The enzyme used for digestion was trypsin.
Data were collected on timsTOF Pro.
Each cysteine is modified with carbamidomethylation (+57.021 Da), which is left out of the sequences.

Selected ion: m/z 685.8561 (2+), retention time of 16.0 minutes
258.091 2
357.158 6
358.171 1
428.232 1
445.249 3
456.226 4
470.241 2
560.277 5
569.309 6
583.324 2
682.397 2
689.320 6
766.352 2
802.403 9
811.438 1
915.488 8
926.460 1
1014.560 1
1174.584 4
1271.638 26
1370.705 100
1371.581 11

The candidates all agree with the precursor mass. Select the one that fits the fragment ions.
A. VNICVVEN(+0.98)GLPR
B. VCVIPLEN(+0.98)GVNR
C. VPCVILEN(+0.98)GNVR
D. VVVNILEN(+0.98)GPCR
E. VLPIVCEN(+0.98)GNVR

C

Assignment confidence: confident
Interpreted peaks: precursor 1370.705; y11 1271.638; y7 802.403; y8 915.488; b3 357.158; b5 569.309; y6 689.320; y5 560.277; y10 1174.584; b4 456.226; y4 445.249; int. PCVI 470.241; b6 682.397; int. PCVIL 583.324; int. PC 258.091; b8 926.460; a4 428.232; b7 811.438; y9 1014.560